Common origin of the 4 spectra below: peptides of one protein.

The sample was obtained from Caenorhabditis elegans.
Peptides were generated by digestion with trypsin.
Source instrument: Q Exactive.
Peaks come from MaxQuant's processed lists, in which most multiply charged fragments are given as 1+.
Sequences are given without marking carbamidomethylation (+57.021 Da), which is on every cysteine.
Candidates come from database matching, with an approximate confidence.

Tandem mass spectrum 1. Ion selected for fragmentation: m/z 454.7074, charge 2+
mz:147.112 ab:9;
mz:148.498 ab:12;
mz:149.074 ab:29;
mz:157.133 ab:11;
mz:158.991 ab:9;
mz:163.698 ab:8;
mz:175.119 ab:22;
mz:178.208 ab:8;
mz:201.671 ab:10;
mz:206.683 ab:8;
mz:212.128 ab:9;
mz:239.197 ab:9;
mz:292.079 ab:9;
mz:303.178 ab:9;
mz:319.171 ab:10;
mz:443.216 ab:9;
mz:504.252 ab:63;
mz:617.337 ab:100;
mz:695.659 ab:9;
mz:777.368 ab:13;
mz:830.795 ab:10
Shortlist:
* MCISNQR	high
Peak identities: 175.119 [y(1)], 292.079 [b(2)], 303.178 [y(2)], 504.252 [y(4)], 617.337 [y(5)], 777.368 [y(6)]

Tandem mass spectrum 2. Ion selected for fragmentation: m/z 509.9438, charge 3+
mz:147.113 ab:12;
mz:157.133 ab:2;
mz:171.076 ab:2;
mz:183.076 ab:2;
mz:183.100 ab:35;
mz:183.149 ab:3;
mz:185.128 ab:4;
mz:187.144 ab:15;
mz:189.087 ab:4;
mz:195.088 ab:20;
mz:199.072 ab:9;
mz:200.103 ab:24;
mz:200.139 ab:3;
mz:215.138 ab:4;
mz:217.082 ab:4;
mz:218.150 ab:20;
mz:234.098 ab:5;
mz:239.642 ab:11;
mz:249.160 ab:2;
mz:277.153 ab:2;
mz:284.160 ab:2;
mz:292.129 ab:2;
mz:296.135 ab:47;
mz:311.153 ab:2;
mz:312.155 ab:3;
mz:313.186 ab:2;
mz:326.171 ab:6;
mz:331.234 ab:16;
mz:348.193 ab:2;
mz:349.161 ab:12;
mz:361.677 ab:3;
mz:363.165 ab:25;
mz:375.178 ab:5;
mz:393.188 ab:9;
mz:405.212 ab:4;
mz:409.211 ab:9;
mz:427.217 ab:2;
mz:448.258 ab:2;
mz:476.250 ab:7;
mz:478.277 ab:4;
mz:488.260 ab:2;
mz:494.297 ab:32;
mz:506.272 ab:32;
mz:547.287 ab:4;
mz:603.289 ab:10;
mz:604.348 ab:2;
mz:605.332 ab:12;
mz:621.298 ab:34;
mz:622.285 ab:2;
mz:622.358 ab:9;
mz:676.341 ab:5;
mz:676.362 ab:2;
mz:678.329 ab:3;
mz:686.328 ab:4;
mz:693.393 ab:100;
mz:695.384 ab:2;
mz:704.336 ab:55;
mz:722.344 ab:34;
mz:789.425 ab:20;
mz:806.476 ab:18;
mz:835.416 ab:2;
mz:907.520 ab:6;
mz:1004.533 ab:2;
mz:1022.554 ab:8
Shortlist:
* HGTPIDTLAQYLAK	high
Peak identities: 147.113 [y(1)], 157.133 [internal LA-CO], 185.128 [internal LA], 187.144 [internal TL-CO], 189.087 [internal DT-CO], 195.088 [b(2)], 199.072 [internal DT-H2O], 200.103 [internal AQ], 200.139 [y(2)-H2O], 215.138 [internal TL], 217.082 [internal DT], 218.150 [y(2)], 249.160 [internal YL-CO], 277.153 [internal YL], 292.129 [internal QY], 296.135 [b(3)], 311.153 [b(6) 2+], 313.186 [internal LAQ], 326.171 [internal PID], 331.234 [y(3)], 348.193 [internal YLA], 361.677 [b(7) 2+], 363.165 [internal AQY], 375.178 [b(4)-H2O], 393.188 [b(4)], 405.212 [internal QYL], 409.211 [b(8)-H2O 2+], 427.217 [internal TPID], 476.250 [internal LAQY], 478.277 [a(5)], 488.260 [b(5)-H2O], 494.297 [y(4)], 506.272 [b(5)], 603.289 [b(6)-H2O], 605.332 [y(5)-NH3], 621.298 [b(6)], 622.358 [y(5)], 676.362 [y(6)-NH3], 693.393 [y(6)], 704.336 [b(7)-H2O], 722.344 [b(7)], 806.476 [y(7)], 907.520 [y(8)], 1004.533 [y(9)-H2O], 1022.554 [y(9)]

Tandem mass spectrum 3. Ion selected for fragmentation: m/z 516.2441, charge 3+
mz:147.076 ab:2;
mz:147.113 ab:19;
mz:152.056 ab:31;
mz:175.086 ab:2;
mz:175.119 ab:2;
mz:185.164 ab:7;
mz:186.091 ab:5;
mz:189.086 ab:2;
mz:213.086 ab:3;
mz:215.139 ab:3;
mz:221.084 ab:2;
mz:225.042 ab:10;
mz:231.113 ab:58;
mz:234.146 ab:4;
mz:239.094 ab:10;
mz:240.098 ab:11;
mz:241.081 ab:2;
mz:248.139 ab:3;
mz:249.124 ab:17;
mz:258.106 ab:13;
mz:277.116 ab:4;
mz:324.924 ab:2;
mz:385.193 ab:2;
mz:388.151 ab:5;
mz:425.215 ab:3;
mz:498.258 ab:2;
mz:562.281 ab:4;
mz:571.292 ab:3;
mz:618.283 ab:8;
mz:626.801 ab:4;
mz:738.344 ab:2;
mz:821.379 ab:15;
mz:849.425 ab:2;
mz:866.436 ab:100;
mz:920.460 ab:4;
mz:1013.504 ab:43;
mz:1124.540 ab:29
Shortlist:
* EFEQFPDRYTSK	high
Peak identities: 147.113 [y(1)], 189.086 [internal TS], 213.086 [internal PD], 234.146 [y(2)], 249.124 [a(2)], 277.116 [b(2)], 385.193 [y(6) 2+], 388.151 [b(3)-H2O], 425.215 [y(7)-NH3 2+], 498.258 [y(4)], 562.281 [y(9)-H2O 2+], 571.292 [y(9) 2+], 626.801 [y(10)-H2O 2+], 849.425 [y(7)-NH3], 866.436 [y(7)], 1013.504 [y(8)], 1124.540 [y(9)-NH3]

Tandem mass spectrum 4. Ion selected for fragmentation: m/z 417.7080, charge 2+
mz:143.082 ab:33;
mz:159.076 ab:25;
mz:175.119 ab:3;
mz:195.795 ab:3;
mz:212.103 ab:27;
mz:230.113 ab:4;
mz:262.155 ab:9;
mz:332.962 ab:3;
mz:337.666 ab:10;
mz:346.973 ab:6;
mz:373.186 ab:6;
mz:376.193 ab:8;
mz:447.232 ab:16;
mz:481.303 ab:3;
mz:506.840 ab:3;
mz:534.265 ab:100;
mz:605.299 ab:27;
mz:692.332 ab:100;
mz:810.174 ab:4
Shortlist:
* AASASANSR	high
Peak identities: 143.082 [b(2)], 159.076 [internal AS], 175.119 [y(1)], 212.103 [b(3)-H2O], 230.113 [b(3)], 262.155 [y(2)], 337.666 [y(7)-H2O 2+], 373.186 [y(8)-H2O 2+], 376.193 [y(3)], 447.232 [y(4)], 534.265 [y(5)], 605.299 [y(6)], 692.332 [y(7)]

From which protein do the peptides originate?
Saccharopine dehydrogenase (aass-1, U4PFH6).

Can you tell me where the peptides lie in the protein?
EFEQFPDRYTSK (289-300), AASASANSR (493-501), MCISNQR (593-599), HGTPIDTLAQYLAK (838-851).

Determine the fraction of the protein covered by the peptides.
42 of 952 residues covered (4%).